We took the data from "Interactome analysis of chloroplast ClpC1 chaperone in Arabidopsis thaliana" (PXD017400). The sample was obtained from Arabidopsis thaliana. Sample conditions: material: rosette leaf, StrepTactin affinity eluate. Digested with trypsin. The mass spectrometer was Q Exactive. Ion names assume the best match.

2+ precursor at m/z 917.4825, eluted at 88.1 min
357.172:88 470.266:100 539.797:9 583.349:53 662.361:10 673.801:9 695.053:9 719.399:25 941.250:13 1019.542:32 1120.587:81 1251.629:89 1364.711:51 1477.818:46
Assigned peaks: y10 (1251.629); y11 +I (1364.711); y12 +L (1477.818); b4 (470.266); b5 +I (583.349)
Putative peptide: NLELIFC(+57.02)DLDQIGKR
Conf.: 60%
Precursor neutral mass: 1832.950 Da